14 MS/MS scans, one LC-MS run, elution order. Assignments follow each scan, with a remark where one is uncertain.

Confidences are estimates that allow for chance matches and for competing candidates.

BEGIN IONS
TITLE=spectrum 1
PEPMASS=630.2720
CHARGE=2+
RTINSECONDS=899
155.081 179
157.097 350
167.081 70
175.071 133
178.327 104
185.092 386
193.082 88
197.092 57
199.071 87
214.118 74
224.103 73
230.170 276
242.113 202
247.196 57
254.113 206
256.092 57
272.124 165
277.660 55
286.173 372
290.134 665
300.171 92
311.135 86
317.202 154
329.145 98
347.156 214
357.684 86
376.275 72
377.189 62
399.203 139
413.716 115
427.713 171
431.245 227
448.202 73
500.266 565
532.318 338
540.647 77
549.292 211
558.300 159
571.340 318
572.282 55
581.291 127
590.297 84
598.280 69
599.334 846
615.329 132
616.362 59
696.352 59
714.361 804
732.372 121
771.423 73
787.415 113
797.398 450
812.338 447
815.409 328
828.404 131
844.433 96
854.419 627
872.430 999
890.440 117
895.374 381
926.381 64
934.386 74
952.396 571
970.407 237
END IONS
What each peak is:
193.082: y2+ +SS
290.134: y3+ +P
347.156: y4+ +G
448.202: y5+ +T
317.202: b1+ +[+229.1629]-S
431.245: b2+ +N
812.338: b5+ +S[+79.9663]VD
970.407: b7+ +TG
175.071: y2-H2O+
272.124: y3-H2O+
329.145: y4-H2O+
500.266: b3-H3PO4+
599.334: b4-H3PO4+
714.361: b5-H3PO4+
815.409: b6-H3PO4+
895.374: b6-H2O+
872.430: b7-H3PO4+
952.396: b7-H2O+
155.081: GP internal
157.097: PS-CO internal
167.081: PS-H2O internal
185.092: PS internal
224.103: GPS-H2O internal
242.113: GPS internal
230.170: cleaved tag
Peptide: [+229.1629]-SNS[+79.9663]VDTGPSS (0.99)
Backbone bonds with an ion: 6 of 9
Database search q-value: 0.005
Protein: Glycogen [starch] synthase, muscle (Gys1, Q9Z1E4)
Protein's organism: Mus musculus
Observed mass: 1258.529 Da
Cleavage: one end was not made by the enzyme

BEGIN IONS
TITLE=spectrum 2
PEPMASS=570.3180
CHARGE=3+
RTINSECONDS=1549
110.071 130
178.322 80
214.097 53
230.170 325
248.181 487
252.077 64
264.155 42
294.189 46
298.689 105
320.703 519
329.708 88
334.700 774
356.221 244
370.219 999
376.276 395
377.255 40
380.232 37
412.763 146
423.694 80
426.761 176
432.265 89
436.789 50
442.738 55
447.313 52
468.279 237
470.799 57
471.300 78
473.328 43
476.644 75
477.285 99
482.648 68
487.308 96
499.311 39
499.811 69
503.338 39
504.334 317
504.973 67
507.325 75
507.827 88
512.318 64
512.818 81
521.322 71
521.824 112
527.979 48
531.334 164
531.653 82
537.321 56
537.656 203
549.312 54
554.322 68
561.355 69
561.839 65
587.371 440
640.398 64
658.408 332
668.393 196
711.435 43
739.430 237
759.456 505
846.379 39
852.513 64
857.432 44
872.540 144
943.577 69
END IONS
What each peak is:
376.276: y1+ +K[+229.1629]
504.334: y2+ +Q
857.432: y5+ +TAT[+79.9663]
432.265: b2+ +[+229.1629]-TT
531.334: b3+ +V
668.393: b4+ +H
334.700: b4++
739.430: b5+ +A
370.219: b5++
852.513: b6+ +I
426.761: b6++
477.285: b7++ +T
487.308: y2-NH3+
587.371: y3-H3PO4+
294.189: y3-H3PO4++
658.408: y4-H3PO4+
329.708: y4-H3PO4++
759.456: y5-H3PO4+
380.232: y5-H3PO4++
872.540: y6-H3PO4+
943.577: y7-H3PO4+
468.279: b7-H2O++
554.322: b9-H3PO4++
503.338: a3+
640.398: a4+
711.435: a5+
537.656: precursor-H3PO4+++
110.071: immonium H
230.170: cleaved tag
Peptide: [+229.1629]-TTVHAITAT[+79.9663]QK[+229.1629] (0.99)
Backbone bonds with an ion: 8 of 10
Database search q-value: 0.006
Observed mass: 1707.932 Da
Cleavage: one end was not made by the enzyme

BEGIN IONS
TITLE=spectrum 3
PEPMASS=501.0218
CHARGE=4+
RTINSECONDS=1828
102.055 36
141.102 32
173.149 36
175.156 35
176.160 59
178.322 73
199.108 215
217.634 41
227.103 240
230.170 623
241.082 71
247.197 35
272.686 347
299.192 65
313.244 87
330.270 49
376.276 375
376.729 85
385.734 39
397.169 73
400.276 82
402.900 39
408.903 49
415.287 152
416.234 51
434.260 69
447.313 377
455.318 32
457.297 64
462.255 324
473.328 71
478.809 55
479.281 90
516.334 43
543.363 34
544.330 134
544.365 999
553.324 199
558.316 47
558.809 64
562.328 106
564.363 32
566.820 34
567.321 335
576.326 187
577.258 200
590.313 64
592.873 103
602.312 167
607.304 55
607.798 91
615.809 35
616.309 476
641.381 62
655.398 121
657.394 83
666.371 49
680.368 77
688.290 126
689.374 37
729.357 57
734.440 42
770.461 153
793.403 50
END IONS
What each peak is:
376.276: y1+ +K[+229.1629]
447.313: y2+ +A
544.365: y3+ +P
272.686: y3++
770.461: y5+ +PE
385.734: y5++
564.363: y6++ +K[+229.1629]
592.873: y7++ +G
657.394: y8++ +E
397.169: b1+ +[+229.1629]-S[+79.9663]
688.290: b3+ +YQ
616.309: b6++ +EGK[+229.1629]
729.357: b8++ +PE
655.398: y4-H2O+
376.729: y5-H2O++
462.255: b2-H3PO4+
590.313: b3-H3PO4+
567.321: b6-H3PO4++
607.304: b6-H2O++
607.798: b6-NH3++
680.368: b8-H3PO4++
199.108: PE-CO internal
227.103: PE internal
415.287: GK[+229.1629] internal
455.318: K[+229.1629]P internal
544.330: EGK[+229.1629] internal
641.381: EGK[+229.1629]P internal
102.055: immonium E
230.170: cleaved tag
Peptide: [+229.1629]-S[+79.9663]YQEGK[+229.1629]PEPAK[+229.1629] (0.99)
Backbone bonds with an ion: 8 of 10
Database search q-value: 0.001
Protein: Succinate dehydrogenase assembly factor 4, mitochondrial (Sdhaf4, Q8BTE0)
Protein's organism: Mus musculus
Observed mass: 2000.058 Da
Cleavage: one end was not made by the enzyme

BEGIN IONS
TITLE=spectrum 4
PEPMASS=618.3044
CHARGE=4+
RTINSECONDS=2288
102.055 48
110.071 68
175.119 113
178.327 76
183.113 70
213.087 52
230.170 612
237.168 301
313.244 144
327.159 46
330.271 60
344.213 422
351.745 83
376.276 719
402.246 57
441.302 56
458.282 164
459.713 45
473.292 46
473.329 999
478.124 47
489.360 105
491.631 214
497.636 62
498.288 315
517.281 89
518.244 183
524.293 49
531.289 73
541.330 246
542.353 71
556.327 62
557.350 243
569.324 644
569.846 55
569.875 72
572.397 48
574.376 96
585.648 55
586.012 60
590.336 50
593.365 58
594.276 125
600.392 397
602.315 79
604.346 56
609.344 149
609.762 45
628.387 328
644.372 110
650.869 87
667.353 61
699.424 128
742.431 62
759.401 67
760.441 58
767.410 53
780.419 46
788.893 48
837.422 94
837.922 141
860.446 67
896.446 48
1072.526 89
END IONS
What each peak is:
376.276: y1+ +K[+229.1629]
473.329: y2+ +P
237.168: y2++
574.376: y3+ +T
760.441: y5+ +GE
344.213: b1+ +[+229.1629]-N
498.288: b3+ +PG
569.324: b4+ +A
780.419: b6+ +PN
557.350: y3-NH3+
742.431: y5-H2O+
541.330: a4+
473.292: DK[+229.1629] internal
102.055: immonium E
230.170: cleaved tag
Peptide: [+229.1629]-NPGAPNC[+45.9877]DK[+229.1629]TGC[+45.9877]GETPK[+229.1629] isolated at M+2 (0.95); [+229.1629]-NPGAPN[+0.9840]C[+45.9877]DK[+229.1629]TGC[+45.9877]GETPK[+229.1629] isolated at M+1 (0.05)
A deamidated peptide is hard to tell from a heavier isotope of the unmodified one.
Backbone bonds with an ion: 8 of 16
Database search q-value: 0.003
Protein: Sarcalumenin (Srl, Q7TQ48)
Protein's organism: Mus musculus
Observed mass: 2469.188 Da (M+2 peak)

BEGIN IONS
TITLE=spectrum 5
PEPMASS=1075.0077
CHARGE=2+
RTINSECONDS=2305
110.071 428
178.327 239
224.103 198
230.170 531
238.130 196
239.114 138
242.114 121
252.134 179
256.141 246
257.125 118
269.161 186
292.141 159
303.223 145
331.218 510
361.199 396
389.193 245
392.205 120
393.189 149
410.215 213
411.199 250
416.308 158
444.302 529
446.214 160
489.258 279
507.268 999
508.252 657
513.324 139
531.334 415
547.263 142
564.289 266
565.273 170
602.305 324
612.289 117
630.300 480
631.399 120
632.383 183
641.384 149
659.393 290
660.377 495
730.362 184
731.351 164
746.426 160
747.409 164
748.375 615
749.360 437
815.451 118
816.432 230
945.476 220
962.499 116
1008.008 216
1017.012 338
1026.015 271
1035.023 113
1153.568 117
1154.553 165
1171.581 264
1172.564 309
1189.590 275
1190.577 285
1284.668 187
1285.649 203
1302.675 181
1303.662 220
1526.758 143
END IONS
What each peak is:
257.125: y2+ +HT
411.199: y4+ +PG
508.252: y5+ +P
565.273: y6+ +G
749.360: y8+ +PS
331.218: b1+ +[+229.1629]-T
444.302: b2+ +L
531.334: b3+ +S
659.393: b4+ +Q
746.426: b5+ +S
962.499: b7+ +SE
239.114: y2-H2O+
393.189: y4-H2O+
547.263: y6-H2O+
731.351: y8-H2O+
513.324: b3-H2O+
641.384: b4-H2O+
815.451: b6-H2O+
816.432: b6-NH3+
945.476: b7-NH3+
1189.590: b10-H3PO4+
1302.675: b11-H3PO4+
303.223: a1+
416.308: a2+
631.399: a4+
1026.015: precursor-H3PO4++
224.103: PSG-H2O internal
242.114: PSG internal
252.134: GPP internal
292.141: PGH internal
389.193: PPGH internal
110.071: immonium H
230.170: cleaved tag
Peptide: [+229.1629]-TLSQSSES[+79.9663]GTLPSGPPGHT (0.70); [+229.1629]-TLSQSSESGT[+79.9663]LPSGPPGHT (0.25)
Too few site-determining ions to place the modification firmly.
Protein: Protein NDRG2 (Ndrg2, Q9QYG0)
Protein's organism: Mus musculus
Observed mass: 2148.001 Da

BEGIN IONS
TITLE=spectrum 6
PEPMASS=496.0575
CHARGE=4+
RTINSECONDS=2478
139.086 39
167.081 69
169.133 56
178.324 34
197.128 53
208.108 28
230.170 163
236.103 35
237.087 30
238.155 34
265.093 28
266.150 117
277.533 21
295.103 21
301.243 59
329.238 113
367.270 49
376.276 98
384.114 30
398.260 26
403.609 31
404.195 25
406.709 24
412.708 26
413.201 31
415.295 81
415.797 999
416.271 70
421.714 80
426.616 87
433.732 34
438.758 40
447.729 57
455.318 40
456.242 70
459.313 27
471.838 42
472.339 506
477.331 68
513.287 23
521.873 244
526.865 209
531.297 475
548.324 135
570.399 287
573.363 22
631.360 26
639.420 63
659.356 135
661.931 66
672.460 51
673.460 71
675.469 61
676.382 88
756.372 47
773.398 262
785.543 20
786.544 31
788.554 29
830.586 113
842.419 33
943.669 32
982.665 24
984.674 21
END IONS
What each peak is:
376.276: y1+ +K[+229.1629]
367.270: y2++ +K[+229.1629]
830.586: y3+ +P
415.797: y3++
277.533: y3+++
943.669: y4+ +L
472.339: y4++
521.873: y5++ +V
570.399: y6++ +P
403.609: y7+++ +S[-18.0106]
661.931: y8++ +N
329.238: b1+ +[+229.1629]-V
416.271: b2+ +S
531.297: b3+ +D
659.356: b4+ +Q
773.398: b5+ +N
842.419: b6+ +S[-18.0106]
398.260: b2-H2O+
513.287: b3-H2O+
756.372: b5-NH3+
301.243: a1+
631.360: a4+
139.086: S[-18.0106]P-CO internal
167.081: S[-18.0106]P internal
169.133: PV-CO internal
197.128: PV internal
266.150: S[-18.0106]PV internal
455.318: PK[+229.1629] internal
230.170: cleaved tag
Peptide: [+229.1629]-VSDQNS[-18.0106]PVLPK[+229.1629]K[+229.1629] (0.90)
Backbone bonds with an ion: 11 of 11
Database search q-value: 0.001
Protein: Ubiquitin carboxyl-terminal hydrolase 24 (Usp24, B1AY13)
Protein's organism: Mus musculus
Observed mass: 1980.201 Da

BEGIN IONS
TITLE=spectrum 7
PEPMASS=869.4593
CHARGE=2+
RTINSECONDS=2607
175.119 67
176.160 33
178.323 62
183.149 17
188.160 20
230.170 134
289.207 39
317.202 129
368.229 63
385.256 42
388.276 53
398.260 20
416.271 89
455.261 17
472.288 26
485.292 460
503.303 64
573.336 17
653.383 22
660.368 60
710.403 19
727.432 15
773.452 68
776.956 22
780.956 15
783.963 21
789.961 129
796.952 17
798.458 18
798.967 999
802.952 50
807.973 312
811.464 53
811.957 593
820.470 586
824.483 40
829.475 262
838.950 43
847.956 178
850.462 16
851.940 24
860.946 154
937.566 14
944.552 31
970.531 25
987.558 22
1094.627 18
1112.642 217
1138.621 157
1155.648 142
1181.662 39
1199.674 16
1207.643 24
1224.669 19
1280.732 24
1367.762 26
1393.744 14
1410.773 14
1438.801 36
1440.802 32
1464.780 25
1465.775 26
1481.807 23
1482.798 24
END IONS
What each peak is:
175.119: y1+ +R
385.256: y3+ +PI
472.288: y4+ +S
573.336: y5+ +T
660.368: y6+ +S
773.452: y7+ +I
317.202: b1+ +[+229.1629]-S
416.271: b2+ +V
368.229: y3-NH3+
455.261: y4-NH3+
398.260: b2-H2O+
485.292: b3-H3PO4+
653.383: b5-H3PO4+
710.403: b6-H3PO4+
289.207: a1+
388.276: a2+
230.170: cleaved tag
Peptide: [+229.1629]-SVS[+79.9663]PAGRISTSPIR isolated at M+1 (0.98)
Backbone bonds with an ion: 8 of 13
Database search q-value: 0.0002
Protein: Titin (Ttn, A2ASS6)
Protein's organism: Mus musculus
Observed mass: 1736.904 Da (M+1 peak)

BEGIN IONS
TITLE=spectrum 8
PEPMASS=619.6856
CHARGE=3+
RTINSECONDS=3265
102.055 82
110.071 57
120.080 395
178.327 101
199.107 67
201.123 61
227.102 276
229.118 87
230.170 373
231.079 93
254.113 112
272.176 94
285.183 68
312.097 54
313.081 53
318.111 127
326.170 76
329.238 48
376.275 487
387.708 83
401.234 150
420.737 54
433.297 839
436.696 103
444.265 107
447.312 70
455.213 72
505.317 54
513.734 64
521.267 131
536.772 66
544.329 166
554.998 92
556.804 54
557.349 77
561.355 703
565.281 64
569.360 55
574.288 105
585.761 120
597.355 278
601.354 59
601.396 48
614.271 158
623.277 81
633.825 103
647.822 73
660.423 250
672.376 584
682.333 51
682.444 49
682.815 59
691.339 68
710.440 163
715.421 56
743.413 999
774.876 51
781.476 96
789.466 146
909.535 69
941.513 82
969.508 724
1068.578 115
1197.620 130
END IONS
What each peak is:
376.275: y1+ +K[+229.1629]
433.297: y2+ +G
561.355: y3+ +Q
660.423: y4+ +V
789.466: y5+ +E
329.238: b1+ +[+229.1629]-V
444.265: b2+ +D
557.349: b3+ +I
672.376: b4+ +N[+0.9840]
743.413: b5+ +A
969.508: b7+ +PE
1068.578: b8+ +V
1197.620: b9+ +E
544.329: y3-NH3+
715.421: a5+
941.513: a7+
199.107: PE-CO internal
201.123: DI-CO internal
227.102: PE internal
229.118: DI internal
326.170: PEV internal
455.213: PEVE internal
102.055: immonium E
230.170: cleaved tag
Peptide: [+229.1629]-VDIN[+0.9840]APEVEVQGK[+229.1629] (0.99)
Backbone bonds with an ion: 11 of 12
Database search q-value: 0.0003
Protein: AHNAK nucleoprotein (Ahnak, E9Q616)
Protein's organism: Mus musculus
Observed mass: 1856.035 Da

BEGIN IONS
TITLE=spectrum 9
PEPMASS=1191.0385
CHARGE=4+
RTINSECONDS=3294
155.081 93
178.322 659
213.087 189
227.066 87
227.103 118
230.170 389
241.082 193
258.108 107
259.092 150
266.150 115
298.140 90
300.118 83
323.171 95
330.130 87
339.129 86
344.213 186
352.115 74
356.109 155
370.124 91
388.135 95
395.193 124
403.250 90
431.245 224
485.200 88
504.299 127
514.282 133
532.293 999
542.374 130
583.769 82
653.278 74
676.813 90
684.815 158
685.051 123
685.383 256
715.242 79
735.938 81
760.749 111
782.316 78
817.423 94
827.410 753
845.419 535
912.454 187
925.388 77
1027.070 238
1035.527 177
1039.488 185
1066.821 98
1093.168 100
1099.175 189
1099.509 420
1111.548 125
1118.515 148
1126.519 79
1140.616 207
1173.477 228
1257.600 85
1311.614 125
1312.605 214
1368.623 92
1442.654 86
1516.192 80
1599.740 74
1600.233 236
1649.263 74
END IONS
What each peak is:
912.454: y8+
1111.548: y10+ +AQ
344.213: b1+ +[+229.1629]-N
431.245: b2+ +S
532.293: b3+ +T
925.388: b6+ +PS[+79.9663]E
514.282: b3-H2O+
827.410: b6-H3PO4+
1039.488: b8-H3PO4+
1126.519: b9-H3PO4+
1368.623: b12-H3PO4+
403.250: a2+
504.299: a3+
266.150: PPA internal
298.140: PAE internal
300.118: PDS internal
323.171: GPPA internal
330.130: AEE internal
370.124: EEE-H2O internal
388.135: EEE internal
395.193: PPAE internal
485.200: PDSGQ internal
653.278: PPAEEE internal
230.170: cleaved tag
Peptide: [+229.1629]-NSTPS[+79.9663]EPDSGQGPPAEEEEGEEEAAK[+229.1629]EEAEAQGVRDHESL isolated at M+1 (0.75); [+229.1629]-NSTPSEPDS[+79.9663]GQGPPAEEEEGEEEAAK[+229.1629]EEAEAQGVRDHESL isolated at M+1 (0.10); something unlisted (0.15)
Too few site-determining ions to place the modification firmly.
Protein: Hepatoma-derived growth factor (Hdgf, P51859)
Protein's organism: Mus musculus
Observed mass: 4760.125 Da (M+1 peak)

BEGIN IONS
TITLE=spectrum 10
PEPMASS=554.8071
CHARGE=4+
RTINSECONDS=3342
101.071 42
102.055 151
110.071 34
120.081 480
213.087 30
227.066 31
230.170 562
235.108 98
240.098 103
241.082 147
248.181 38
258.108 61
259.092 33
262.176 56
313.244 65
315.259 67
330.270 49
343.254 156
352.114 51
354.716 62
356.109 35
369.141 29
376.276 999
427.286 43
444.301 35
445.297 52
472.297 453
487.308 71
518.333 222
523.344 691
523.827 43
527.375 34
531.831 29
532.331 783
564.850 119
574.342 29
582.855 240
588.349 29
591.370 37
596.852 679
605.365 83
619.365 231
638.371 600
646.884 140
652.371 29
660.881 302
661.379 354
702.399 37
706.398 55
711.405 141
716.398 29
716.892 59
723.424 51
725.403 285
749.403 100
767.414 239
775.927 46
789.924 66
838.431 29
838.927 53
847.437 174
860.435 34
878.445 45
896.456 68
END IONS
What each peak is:
376.276: y1+ +K[+229.1629]
523.344: y2+ +F
262.176: y2++
638.371: y3+ +D
767.414: y4+ +E
896.456: y5+ +Q[+0.9840]
343.254: b1+ +[+229.1629]-I
472.297: b2+ +E
619.365: b3+ +F
706.398: b4+ +S
532.331: b5++ +K[+229.1629]
596.852: b6++ +E
660.881: b7++ +Q
725.403: b8++ +Q[+0.9840]
789.924: b9++ +E
847.437: b10++ +D
749.403: y4-H2O+
878.445: y5-H2O+
652.371: b7-NH3++
716.398: b8-H2O++
716.892: b8-NH3++
838.431: b10-H2O++
838.927: b10-NH3++
315.259: a1+
444.301: a2+
591.370: a3+
235.108: FS internal
240.098: EQ-H2O internal
241.082: Q[+0.9840]E-H2O internal
258.108: EQ internal
259.092: Q[+0.9840]E internal
427.286: SK[+229.1629]-H2O internal
445.297: SK[+229.1629] internal
487.308: K[+229.1629]E internal
574.342: SK[+229.1629]E internal
702.399: SK[+229.1629]EQ internal
101.071: immonium Q
102.055: immonium E
120.081: immonium F
230.170: cleaved tag
661.379: b7++ iso1
Peptide: [+229.1629]-IEFSK[+229.1629]EQQ[+0.9840]EDFK[+229.1629] (0.95)
Backbone bonds with an ion: 11 of 11
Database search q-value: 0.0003
Protein: Myosin light chain 1/3, skeletal muscle isoform (Myl1, P05977)
Protein's organism: Mus musculus
Observed mass: 2215.199 Da

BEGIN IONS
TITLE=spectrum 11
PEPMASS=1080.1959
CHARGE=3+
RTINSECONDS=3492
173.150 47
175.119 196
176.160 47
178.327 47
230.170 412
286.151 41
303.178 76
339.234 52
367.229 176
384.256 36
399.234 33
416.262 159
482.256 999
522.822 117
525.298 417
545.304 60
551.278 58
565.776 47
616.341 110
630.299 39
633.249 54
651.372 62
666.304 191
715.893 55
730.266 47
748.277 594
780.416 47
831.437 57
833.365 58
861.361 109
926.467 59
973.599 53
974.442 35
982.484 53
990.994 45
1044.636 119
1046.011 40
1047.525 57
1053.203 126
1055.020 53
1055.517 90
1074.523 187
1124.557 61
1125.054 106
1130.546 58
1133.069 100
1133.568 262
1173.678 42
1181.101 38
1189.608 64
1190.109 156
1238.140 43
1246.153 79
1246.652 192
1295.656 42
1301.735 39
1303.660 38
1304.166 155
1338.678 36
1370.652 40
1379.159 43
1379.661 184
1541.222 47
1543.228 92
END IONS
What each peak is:
175.119: y1+ +R
303.178: y2+ +Q
416.262: y3+ +L
545.304: y4+ +E
616.341: y5+ +A
973.599: y6+ +K[+229.1629]
1044.636: y7+ +A
522.822: y7++
1173.678: y8+ +E
1301.735: y9+ +Q
651.372: y9++
715.893: y10++ +E
780.416: y11++ +E
926.467: y13++ +YE
1055.020: y15++ +EQ
1133.069: y16++ +R
1189.608: y17++ +L
1246.153: y18++ +L
1303.660: y19++ +D
1379.159: y20++ +C[+47.9847]
367.229: b1+ +[+229.1629]-H
482.256: b2+ +D
633.249: b3+ +C[+47.9847]
748.277: b4+ +D
861.361: b5+ +L
974.442: b6+ +L
1130.546: b7+ +R
565.776: b7++
630.299: b8++ +E
286.151: y2-NH3+
399.234: y3-NH3+
1046.011: y15-H2O++
1124.557: y16-NH3++
1181.101: y17-NH3++
1370.652: y20-NH3++
730.266: b4-H2O+
339.234: a1+
833.365: a5+
1074.523: precursor-NH3+++
230.170: cleaved tag
1055.517: y15++ iso1
1125.054: y16-NH3++ iso1
1133.568: y16++ iso1
1190.109: y17++ iso1
1246.652: y18++ iso1
Peptide: [+229.1629]-HDC[+47.9847]DLLREQYEEEQEAK[+229.1629]AELQR (0.90)
Backbone bonds with an ion: 20 of 21
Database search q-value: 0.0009
Observed mass: 3237.566 Da

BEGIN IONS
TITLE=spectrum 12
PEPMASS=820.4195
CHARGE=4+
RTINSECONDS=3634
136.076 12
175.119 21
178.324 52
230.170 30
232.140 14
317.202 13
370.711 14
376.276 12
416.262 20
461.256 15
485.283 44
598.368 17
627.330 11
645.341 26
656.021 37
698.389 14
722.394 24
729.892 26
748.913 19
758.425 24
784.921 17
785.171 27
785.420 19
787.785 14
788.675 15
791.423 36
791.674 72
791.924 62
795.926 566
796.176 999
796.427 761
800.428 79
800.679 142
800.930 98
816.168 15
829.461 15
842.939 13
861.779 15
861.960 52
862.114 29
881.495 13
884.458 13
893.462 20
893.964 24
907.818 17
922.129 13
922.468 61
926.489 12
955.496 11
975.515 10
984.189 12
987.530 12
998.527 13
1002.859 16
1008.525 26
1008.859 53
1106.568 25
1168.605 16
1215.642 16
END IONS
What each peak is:
175.119: y1+ +R
232.140: y2+ +G
416.262: y4+ +AL
317.202: b1+ +[+229.1629]-S
461.256: b3+ +SG
645.341: b5+ +PS
758.425: b6+ +L
829.461: b7+ +A
987.530: b9+ +GT
1215.642: b11+ +VE
729.892: b13++ +SR
485.283: y5-H3PO4+
598.368: y6-H3PO4+
698.389: y14-H3PO4++
748.913: y15-H3PO4++
627.330: b5-H2O+
884.458: b16-NH3++
230.170: cleaved tag
Peptide: [+229.1629]-SSGPSLAGTVESRPQTPLSEASGRLS[+79.9663]ALGR isolated at M+1 (0.40); [+229.1629]-SSGPSLAGTVESRPQ[+0.9840]T[+79.9663]PLSEASGRLSALGR (0.35); [+229.1629]-SSGPSLAGTVESRPQTPLSEAS[+79.9663]GRLSALGR isolated at M+1 (0.10); something unlisted (0.15)
Protein: Striated muscle-specific serine/threonine-protein kinase (Speg, Q62407)
Protein's organism: Mus musculus
Observed mass: 3277.649 Da (M+1 peak)

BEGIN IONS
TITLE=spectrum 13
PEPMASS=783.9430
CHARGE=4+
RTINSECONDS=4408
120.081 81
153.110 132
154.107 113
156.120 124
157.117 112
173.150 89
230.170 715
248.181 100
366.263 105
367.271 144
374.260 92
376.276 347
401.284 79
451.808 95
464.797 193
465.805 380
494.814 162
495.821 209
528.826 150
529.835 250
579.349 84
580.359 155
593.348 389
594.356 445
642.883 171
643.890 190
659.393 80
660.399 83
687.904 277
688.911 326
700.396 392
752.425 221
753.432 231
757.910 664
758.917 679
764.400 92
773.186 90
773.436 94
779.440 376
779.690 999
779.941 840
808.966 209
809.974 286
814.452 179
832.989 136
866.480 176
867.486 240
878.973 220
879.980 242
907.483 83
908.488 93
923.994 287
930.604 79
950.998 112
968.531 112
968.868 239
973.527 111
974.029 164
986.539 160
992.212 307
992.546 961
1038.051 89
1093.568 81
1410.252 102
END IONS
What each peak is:
376.276: y1+ +K[+229.1629]
367.271: y2++ +K[+229.1629]
495.821: y4++ +QE
660.399: y7++ +SLE
907.483: b12++
950.998: b13++ +S
779.440: precursor-H2O++++
779.690: precursor-NH3++++
230.170: cleaved tag
779.941: precursor-NH3++++ iso1
Peptide: [+229.1629]-SK[+229.1629]LEQ[-17.0265]QVDDLESSLEQEK[+229.1629]K[+229.1629] (0.20); [+229.1629]-SK[+229.1629]LEQQ[-17.0265]VDDLESSLEQEK[+229.1629]K[+229.1629] (0.20); something unlisted (0.60)
Too few site-determining ions to place the modification firmly.
Observed mass: 3131.743 Da

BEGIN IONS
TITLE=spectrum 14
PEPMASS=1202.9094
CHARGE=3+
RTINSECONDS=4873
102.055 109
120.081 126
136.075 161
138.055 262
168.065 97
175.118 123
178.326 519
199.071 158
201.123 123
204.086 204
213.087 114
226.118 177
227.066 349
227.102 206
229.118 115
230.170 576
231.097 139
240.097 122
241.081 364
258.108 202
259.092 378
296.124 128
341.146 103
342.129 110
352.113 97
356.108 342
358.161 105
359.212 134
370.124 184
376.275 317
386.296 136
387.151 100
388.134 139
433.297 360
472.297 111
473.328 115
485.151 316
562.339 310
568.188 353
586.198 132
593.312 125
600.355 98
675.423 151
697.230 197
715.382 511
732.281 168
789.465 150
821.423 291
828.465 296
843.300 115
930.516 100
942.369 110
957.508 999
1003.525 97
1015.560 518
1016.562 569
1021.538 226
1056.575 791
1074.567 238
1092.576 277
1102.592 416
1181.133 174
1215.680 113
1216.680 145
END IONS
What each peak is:
376.275: y1+ +K[+229.1629]
433.297: y2+ +G
562.339: y3+ +E
675.423: y4+ +I
789.465: y5+ +N
1015.560: y7+ +PE
1102.592: y8+ +S
1215.680: y9+ +I
359.212: b1+ +[+229.1629]-E
472.297: b2+ +L
600.355: b3+ +Q
715.382: b4+ +D
828.465: b5+ +I
957.508: b6+ +E
1056.575: b7+ +V
341.146: PEN internal
358.161: DIE internal
102.055: immonium E
136.075: immonium Y
230.170: cleaved tag
1016.562: y7+ iso1
1216.680: y9+ iso1
Peptide: [+229.1629]-ELQDIEVPESY[+79.9663]SGELEC[+45.9877]IISPENIEGK[+229.1629] isolated at M+2 (0.55); [+229.1629]-ELQDIEVPES[+79.9663]YSGELEC[+45.9877]IISPENIEGK[+229.1629] isolated at M+2 (0.30); [+229.1629]-ELQDIEVPESYS[+79.9663]GELEC[+45.9877]IISPENIEGK[+229.1629] isolated at M+2 (0.15)
Too few site-determining ions to place the modification firmly.
Protein: Titin (Ttn, A2ASS6)
Protein's organism: Mus musculus
Observed mass: 3605.706 Da (M+2 peak)

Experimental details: Species sampled: Mus musculus. Tissue proteins extracted, trypsin digested, TMT 10-plex labeled and pooled; acetyl-lysine immunoaffinity enrichment, then TiO2 phosphopeptide enrichment of flow-through; 2D nanoLC-MS/MS on Dionex UltiMate 3000 with Orbitrap Fusion Lumos, MS2 quantification. Sample details: strain: C57BL/6J; material: quadriceps muscle; extract: TiO2 phosphopeptide enrichment (acetyl-lysine flow-through); sex: male; mixed groups: young, aged, aged + Corylin, pooled reference. Digestion was done with trypsin. The peptides were measured on Orbitrap Fusion Lumos.